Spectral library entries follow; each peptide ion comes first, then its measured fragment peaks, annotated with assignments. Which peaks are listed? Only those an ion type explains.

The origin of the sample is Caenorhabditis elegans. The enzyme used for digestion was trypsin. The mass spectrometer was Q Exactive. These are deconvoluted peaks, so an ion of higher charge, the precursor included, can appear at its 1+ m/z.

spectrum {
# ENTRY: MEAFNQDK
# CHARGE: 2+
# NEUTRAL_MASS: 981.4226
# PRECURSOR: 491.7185
# M/Z	RelativeIntensity	assignment
147.113	43	y1
233.094	79	a2
261.089	49	b2
262.139	6	y2
332.127	10	b3
390.197	11	y3
504.242	19	y4
651.302	13	y5
722.344	100	y6
851.383	36	y7
}
Probability: 99%

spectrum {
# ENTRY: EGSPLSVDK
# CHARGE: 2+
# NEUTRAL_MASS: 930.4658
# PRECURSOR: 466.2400
# M/Z	RelativeIntensity	assignment
147.113	40	y1
169.060	8	b2-H2O
187.071	5	b2
256.092	8	b3-H2O
262.140	37	y2
280.165	5	internal SPL-H2O
298.177	4	internal SPL
353.147	6	b4-H2O
361.207	17	y3
448.241	85	y4
561.325	37	y5
658.377	100	y6
}
Probability: 99%

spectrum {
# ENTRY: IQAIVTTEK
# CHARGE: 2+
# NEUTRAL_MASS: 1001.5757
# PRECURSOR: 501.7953
# M/Z	RelativeIntensity	assignment
147.113	12	y1
225.123	16	b2-NH3
242.150	38	b2
258.145	10	y2-H2O
276.156	4	y2
284.197	2	internal AIV
313.188	13	b3
377.203	13	y3
478.251	30	y4
577.321	23	y5
690.403	16	y6
761.441	100	y7
871.489	32	y8-H2O
872.473	26	y8-NH3
889.494	11	y8
}
Probability: 99%